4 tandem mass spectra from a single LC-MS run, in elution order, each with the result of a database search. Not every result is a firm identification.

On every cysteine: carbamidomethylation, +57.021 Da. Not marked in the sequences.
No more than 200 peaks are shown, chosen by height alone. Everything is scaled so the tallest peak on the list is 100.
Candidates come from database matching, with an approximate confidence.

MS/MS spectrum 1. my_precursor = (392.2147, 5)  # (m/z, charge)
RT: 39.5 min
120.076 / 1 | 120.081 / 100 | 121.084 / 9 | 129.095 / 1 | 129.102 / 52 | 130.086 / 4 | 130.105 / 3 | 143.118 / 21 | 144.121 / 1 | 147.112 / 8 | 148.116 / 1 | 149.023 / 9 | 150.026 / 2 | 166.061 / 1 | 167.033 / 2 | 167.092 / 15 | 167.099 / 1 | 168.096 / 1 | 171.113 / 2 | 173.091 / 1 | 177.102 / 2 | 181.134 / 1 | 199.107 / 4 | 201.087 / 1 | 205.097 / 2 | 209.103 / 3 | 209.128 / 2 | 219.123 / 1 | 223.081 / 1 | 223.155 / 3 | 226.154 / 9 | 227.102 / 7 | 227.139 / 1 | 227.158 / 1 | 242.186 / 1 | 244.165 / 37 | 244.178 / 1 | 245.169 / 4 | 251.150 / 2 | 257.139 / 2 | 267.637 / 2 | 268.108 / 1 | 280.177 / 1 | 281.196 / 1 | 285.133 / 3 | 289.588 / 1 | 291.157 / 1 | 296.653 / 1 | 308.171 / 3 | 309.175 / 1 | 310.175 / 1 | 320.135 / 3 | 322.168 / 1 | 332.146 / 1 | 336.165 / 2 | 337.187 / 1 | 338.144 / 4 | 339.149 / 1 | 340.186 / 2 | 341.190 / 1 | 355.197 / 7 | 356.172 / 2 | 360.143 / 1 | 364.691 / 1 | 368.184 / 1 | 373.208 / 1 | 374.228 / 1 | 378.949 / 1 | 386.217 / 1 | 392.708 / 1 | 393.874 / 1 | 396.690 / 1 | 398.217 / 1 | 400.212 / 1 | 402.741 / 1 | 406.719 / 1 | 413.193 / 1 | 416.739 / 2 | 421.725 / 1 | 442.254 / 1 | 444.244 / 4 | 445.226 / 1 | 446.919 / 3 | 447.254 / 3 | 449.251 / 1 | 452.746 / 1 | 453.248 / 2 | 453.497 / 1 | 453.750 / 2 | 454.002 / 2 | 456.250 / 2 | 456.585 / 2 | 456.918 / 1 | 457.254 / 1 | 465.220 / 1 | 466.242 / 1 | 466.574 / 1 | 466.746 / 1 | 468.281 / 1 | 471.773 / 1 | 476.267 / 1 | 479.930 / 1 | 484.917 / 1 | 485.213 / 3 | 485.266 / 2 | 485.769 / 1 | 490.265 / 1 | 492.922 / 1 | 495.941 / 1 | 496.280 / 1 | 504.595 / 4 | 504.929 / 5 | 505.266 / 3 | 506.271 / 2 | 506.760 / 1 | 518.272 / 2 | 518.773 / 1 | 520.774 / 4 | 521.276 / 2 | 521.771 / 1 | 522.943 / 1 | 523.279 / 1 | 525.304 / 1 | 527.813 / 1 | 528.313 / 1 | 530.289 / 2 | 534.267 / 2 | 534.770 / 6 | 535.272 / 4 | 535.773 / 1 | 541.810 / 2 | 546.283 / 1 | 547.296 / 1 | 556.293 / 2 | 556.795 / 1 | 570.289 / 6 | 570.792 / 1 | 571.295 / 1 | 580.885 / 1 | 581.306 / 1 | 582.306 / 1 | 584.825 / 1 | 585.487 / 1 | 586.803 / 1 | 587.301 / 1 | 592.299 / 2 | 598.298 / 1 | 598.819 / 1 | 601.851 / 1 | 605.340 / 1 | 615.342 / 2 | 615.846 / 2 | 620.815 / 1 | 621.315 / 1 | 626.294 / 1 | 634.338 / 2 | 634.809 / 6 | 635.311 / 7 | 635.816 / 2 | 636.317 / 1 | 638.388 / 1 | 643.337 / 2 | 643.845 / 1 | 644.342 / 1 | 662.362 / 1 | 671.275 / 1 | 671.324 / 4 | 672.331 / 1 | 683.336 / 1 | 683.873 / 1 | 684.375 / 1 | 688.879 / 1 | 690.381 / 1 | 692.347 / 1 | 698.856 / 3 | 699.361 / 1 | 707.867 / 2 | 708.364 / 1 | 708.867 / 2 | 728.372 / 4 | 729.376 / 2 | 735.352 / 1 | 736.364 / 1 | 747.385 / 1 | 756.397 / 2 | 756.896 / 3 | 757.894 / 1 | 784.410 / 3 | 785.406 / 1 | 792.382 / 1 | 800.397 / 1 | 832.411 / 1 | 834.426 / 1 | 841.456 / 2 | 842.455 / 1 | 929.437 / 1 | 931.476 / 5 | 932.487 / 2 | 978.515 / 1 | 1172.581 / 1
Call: not identified

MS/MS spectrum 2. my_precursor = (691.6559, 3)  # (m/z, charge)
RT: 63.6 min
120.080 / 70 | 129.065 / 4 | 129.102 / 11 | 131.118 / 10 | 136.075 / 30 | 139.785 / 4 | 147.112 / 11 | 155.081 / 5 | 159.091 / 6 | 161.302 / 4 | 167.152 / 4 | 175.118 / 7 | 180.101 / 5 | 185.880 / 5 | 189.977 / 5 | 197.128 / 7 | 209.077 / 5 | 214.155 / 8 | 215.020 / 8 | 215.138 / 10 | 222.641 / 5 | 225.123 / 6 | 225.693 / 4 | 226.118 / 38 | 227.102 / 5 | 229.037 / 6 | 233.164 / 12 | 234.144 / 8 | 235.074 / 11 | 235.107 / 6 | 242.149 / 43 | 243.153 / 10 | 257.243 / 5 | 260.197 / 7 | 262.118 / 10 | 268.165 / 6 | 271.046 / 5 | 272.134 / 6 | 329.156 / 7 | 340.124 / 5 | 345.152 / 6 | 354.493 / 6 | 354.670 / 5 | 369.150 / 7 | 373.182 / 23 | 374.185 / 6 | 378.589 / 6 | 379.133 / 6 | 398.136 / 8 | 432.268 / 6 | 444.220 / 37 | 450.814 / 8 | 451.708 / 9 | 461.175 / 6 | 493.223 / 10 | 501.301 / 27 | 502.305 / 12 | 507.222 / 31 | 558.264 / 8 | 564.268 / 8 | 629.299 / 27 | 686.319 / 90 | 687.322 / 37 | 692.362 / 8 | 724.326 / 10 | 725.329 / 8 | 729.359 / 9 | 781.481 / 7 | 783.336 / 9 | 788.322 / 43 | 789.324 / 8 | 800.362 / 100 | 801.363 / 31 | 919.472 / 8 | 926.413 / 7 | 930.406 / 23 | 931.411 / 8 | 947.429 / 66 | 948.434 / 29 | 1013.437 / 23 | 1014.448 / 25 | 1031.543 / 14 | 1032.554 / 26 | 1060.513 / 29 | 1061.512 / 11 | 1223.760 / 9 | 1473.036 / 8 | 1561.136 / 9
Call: M[+15.9949]SYKDFPQLFNGGQATD[-18.0106]R
Posterior probability: 85%
Not ruled out: -
Chemical formula: C91H133N25O29S
Monoisotopic mass: 2071.9422 Da
Species: Saccharomyces cerevisiae
Identified fragments:
175.118  y1
272.134  y2
373.182  y3
444.220  y4
629.299  y6
686.319  y7
800.362  y8
947.429  y9
1060.513  y10
235.074  b2
398.136  b3
788.322  b6
1013.437  b8
507.222  b8++
783.336  y8-NH3
930.406  y9-NH3
724.326  b6-CH4SO
214.155  int(QL-CO)
226.118  int(PQ)
242.149  int(QL)
262.118  int(FN)
120.080  F immonium
136.075  Y immonium
243.153  int(QL) isotope
374.185  y3 isotope
687.322  y7 isotope
725.329  b6-CH4SO isotope
789.324  b6 isotope
801.363  y8 isotope
931.411  y9-NH3 isotope
948.434  y9 isotope
1014.448  b8 isotope
1061.512  y10 isotope

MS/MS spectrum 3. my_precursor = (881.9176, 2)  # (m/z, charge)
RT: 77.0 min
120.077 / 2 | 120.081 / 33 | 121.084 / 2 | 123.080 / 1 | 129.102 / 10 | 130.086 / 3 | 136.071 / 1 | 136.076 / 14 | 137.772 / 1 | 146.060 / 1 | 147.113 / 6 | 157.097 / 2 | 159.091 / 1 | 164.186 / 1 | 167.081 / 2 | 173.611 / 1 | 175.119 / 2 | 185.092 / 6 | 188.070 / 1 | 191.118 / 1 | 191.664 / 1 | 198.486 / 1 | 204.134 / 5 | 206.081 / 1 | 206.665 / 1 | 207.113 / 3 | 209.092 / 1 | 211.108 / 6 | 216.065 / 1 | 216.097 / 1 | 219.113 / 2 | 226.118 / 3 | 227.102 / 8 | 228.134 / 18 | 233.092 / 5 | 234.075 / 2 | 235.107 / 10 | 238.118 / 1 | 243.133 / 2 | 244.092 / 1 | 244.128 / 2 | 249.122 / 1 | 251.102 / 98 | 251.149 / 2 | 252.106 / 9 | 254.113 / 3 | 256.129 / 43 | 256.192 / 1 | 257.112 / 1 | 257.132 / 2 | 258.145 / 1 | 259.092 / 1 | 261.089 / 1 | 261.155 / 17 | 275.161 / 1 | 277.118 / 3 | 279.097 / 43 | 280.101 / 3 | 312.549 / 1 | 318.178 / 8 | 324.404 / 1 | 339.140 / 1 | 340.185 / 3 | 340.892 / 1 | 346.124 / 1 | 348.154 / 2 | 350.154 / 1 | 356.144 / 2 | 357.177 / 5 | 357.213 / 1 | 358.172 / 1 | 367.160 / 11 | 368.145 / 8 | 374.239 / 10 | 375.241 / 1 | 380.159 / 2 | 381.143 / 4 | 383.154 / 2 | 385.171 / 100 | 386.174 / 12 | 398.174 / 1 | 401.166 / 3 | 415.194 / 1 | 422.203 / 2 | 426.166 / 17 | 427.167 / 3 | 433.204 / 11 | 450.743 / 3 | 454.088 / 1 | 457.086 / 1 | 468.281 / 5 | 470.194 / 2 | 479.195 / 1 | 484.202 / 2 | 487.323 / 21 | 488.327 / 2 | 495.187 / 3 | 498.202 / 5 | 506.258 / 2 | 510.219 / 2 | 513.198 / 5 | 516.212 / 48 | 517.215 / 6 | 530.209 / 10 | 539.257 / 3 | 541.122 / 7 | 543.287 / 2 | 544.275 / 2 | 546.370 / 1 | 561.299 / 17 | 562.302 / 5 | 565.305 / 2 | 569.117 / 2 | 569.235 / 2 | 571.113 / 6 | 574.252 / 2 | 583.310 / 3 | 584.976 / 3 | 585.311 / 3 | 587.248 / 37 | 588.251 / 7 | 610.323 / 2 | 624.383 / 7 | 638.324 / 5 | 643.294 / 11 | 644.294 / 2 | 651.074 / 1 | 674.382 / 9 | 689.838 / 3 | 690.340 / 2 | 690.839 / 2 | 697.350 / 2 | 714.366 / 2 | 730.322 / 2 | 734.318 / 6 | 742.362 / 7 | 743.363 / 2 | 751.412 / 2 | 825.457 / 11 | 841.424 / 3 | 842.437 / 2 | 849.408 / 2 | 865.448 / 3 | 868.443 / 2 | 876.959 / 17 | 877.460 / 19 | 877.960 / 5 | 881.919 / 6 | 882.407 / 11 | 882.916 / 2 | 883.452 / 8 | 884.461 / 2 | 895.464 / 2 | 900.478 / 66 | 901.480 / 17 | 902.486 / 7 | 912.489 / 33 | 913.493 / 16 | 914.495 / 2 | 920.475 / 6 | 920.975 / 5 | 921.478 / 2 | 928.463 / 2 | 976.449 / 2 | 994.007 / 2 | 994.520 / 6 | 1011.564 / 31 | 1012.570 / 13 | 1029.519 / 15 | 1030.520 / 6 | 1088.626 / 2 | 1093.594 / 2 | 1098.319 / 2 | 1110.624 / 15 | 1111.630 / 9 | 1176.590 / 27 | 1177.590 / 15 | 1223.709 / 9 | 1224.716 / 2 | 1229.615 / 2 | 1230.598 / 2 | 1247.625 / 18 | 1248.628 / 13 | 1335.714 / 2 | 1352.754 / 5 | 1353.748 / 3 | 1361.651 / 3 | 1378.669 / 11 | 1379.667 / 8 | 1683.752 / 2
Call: [+27.9949]-NLEMAFEPEIKDNGK
Posterior probability: 90%
Not ruled out: -
Chemical formula: C76H119N19O27S
Monoisotopic mass: 1761.8244 Da
Species: Saccharomyces cerevisiae
Identified fragments:
147.113  y1
204.134  y2
318.178  y3
433.204  y4
561.299  y5
674.382  y6
900.478  y8
450.743  y8++
1029.519  y9
1176.590  y10
1247.625  y11
1378.669  y12
689.838  y12++
256.129  b2
385.171  b3
516.212  b4
587.248  b5
734.318  b6
129.102  y1-H2O
130.086  y1-NH3
415.194  y4-H2O
543.287  y5-H2O
544.275  y5-NH3
506.258  y9-H2O++
1229.615  y11-H2O
1230.598  y11-NH3
1361.651  y12-NH3
238.118  b2-H2O
367.160  b3-H2O
368.145  b3-NH3
498.202  b4-H2O
569.235  b5-H2O
228.134  a2
357.177  a3
881.919  prec++
191.118  int(AF-CO)
209.092  int(EP-H2O)
219.113  int(AF)
227.102  int(EP)
243.133  int(LE)
244.128  int(KD)
249.122  int(FE-CO)
261.089  int(EM)
277.118  int(FE)
340.185  int(PEI)
348.154  int(AFE)
350.154  int(MAF)
356.144  int(EPE)
357.213  int(IKD)
358.172  int(KDN)
468.281  int(PEIK)
479.195  int(EMAF)
583.310  int(PEIKD)
697.350  int(PEIKDN)
120.081  F immonium
121.084  F immonium isotope
257.132  b2 isotope
386.174  b3 isotope
517.215  b4 isotope
562.302  y5 isotope
588.251  b5 isotope
690.340  y12++ isotope
690.839  y12++ 2nd isotope
901.480  y8 isotope
902.486  y8 2nd isotope
1030.520  y9 isotope
1177.590  y10 isotope
1248.628  y11 isotope
1379.667  y12 isotope

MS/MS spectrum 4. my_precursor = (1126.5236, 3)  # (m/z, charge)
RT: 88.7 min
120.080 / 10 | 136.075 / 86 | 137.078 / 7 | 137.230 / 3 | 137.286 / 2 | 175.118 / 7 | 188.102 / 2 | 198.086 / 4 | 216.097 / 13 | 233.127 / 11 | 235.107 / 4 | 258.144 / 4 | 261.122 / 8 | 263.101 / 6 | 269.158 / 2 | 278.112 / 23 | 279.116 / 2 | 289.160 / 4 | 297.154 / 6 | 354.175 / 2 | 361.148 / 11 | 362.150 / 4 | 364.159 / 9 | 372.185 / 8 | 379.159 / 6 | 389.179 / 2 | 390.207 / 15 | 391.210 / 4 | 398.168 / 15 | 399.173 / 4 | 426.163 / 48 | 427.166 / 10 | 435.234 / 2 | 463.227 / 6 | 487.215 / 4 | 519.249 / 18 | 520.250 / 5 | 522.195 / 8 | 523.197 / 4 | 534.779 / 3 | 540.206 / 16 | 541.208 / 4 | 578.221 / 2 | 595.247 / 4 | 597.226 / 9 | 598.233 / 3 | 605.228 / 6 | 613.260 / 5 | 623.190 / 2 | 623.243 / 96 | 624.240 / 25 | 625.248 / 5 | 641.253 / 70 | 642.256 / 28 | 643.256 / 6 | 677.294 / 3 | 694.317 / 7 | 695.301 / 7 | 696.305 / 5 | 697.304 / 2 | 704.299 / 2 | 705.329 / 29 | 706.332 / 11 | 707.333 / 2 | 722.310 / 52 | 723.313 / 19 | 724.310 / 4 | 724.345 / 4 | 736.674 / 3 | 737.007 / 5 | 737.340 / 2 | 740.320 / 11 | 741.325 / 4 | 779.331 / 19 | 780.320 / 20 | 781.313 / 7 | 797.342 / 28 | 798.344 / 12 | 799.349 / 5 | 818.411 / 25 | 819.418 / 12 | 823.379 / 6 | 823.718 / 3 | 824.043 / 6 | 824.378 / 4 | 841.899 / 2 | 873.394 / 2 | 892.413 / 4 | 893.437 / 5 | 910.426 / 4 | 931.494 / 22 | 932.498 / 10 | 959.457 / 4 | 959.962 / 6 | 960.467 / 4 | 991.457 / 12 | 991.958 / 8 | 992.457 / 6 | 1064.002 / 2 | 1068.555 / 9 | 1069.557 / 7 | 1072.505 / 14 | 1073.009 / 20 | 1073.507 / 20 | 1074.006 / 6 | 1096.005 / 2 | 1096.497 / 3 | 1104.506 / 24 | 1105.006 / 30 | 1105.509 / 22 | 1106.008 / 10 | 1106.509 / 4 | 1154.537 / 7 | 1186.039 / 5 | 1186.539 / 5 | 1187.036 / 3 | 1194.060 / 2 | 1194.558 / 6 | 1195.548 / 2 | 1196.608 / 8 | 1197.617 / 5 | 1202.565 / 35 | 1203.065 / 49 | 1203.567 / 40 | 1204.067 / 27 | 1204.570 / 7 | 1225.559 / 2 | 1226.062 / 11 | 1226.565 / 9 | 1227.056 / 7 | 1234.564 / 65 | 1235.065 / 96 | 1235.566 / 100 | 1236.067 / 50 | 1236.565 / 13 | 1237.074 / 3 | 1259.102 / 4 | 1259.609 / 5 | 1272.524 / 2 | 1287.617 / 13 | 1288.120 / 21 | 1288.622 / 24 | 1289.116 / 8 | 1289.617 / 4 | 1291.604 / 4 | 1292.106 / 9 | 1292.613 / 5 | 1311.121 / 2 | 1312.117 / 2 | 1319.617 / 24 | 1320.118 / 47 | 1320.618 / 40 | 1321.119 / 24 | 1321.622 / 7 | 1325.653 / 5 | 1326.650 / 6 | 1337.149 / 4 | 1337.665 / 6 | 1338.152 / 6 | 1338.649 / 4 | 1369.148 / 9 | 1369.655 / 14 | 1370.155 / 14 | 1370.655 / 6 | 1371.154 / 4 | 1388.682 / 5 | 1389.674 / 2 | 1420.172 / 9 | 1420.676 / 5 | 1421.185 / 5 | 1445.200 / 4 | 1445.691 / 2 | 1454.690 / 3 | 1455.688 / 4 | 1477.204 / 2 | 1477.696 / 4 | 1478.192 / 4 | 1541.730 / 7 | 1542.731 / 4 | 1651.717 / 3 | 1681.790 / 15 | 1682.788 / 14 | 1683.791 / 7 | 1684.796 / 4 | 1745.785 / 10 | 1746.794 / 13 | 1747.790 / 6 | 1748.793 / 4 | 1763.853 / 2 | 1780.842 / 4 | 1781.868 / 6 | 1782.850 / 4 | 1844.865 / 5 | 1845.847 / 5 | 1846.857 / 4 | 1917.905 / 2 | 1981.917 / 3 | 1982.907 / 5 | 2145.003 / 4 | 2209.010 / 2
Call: [+27.9949]-SFYNTVGIPYPEHVGM[+15.9949]SEEQHLLWETNR
Posterior probability: 85%
Not ruled out: -
Chemical formula: C151H217N39O48S
Monoisotopic mass: 3376.5459 Da
Species: Saccharomyces cerevisiae
Identified fragments:
175.118  y1
289.160  y2
390.207  y3
519.249  y4
705.329  y5
818.411  y6
931.494  y7
1068.555  y8
534.779  y8++
1196.608  y9
1325.653  y10
1454.690  y11
1541.730  y12
1745.785  y14
873.394  y14++
1844.865  y15
1981.917  y16
991.457  y16++
1104.506  y18++
1186.039  y19++
1234.564  y20++
1319.617  y22++
1369.148  y23++
263.101  b2
426.163  b3
540.206  b4
641.253  b5
740.320  b6
797.342  b7
910.426  b8
1681.790  y14-CH4SO
1780.842  y15-CH4SO
1917.905  y16-CH4SO
959.457  y16-CH4SO++
1072.505  y18-CH4SO++
1202.565  y20-CH4SO++
1225.559  y20-H2O++
1287.617  y22-CH4SO++
1337.149  y23-CH4SO++
522.195  b4-H2O
623.243  b5-H2O
722.310  b6-H2O
779.331  b7-H2O
780.320  b7-NH3
892.413  b8-H2O
235.107  a2
398.168  a3
613.260  a5
188.102  int(NT-CO)
198.086  int(NT-H2O)
216.097  int(NT)
233.127  int(PY-CO)
258.144  int(TVG)
261.122  int(PY)
278.112  int(YN)
361.148  int(YNT-H2O)
364.159  int(PEH)
372.185  int(NTVG)
379.159  int(YNT)
463.227  int(PEHV)
487.215  int(PYPE)
520.250  int(PEHVG)
120.080  F immonium
136.075  Y immonium
137.078  Y immonium isotope
279.116  int(YN) isotope
362.150  int(YNT-H2O) isotope
391.210  y3 isotope
399.173  a3 isotope
427.166  b3 isotope
523.197  b4-H2O isotope
541.208  b4 isotope
642.256  b5 isotope
643.256  b5 2nd isotope
706.332  y5 isotope
707.333  y5 2nd isotope
723.313  b6-H2O isotope
741.325  b6 isotope
798.344  b7 isotope
799.349  b7 2nd isotope
819.418  y6 isotope
932.498  y7 isotope
959.962  y16-CH4SO++ isotope
960.467  y16-CH4SO++ 2nd isotope
991.958  y16++ isotope
992.457  y16++ 2nd isotope
1069.557  y8 isotope
1073.009  y18-CH4SO++ isotope
1073.507  y18-CH4SO++ 2nd isotope
1074.006  y18-CH4SO++ 3rd isotope
1105.006  y18++ isotope
1105.509  y18++ 2nd isotope
1106.008  y18++ 3rd isotope
1186.539  y19++ isotope
1187.036  y19++ 2nd isotope
1197.617  y9 isotope
1203.065  y20-CH4SO++ isotope
1203.567  y20-CH4SO++ 2nd isotope
1204.067  y20-CH4SO++ 3rd isotope
1235.065  y20++ isotope
1235.566  y20++ 2nd isotope
1236.067  y20++ 3rd isotope
1288.120  y22-CH4SO++ isotope
1288.622  y22-CH4SO++ 2nd isotope
1289.116  y22-CH4SO++ 3rd isotope
1320.118  y22++ isotope
1320.618  y22++ 2nd isotope
1321.119  y22++ 3rd isotope
1326.650  y10 isotope
1369.655  y23++ isotope
1370.155  y23++ 2nd isotope
1370.655  y23++ 3rd isotope
1455.688  y11 isotope
1542.731  y12 isotope
1682.788  y14-CH4SO isotope
1683.791  y14-CH4SO 2nd isotope
1684.796  y14-CH4SO 3rd isotope
1746.794  y14 isotope
1747.790  y14 2nd isotope
1748.793  y14 3rd isotope
1982.907  y16 isotope

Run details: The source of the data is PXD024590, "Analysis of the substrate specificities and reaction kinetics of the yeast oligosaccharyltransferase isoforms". Sample species: Saccharomyces cerevisiae. Experimental condition: strain: BY4742 derivative; material: purified oligosaccharyltransferase complex; genotype: OST3 complex only (ost6 deletion, OST3 overexpression, OST4-1D4 tag); extract: tryptic peptides, EndoH deglycosylated. The digesting enzyme was trypsin. Spectra were recorded on Q Exactive using HCD fragmentation.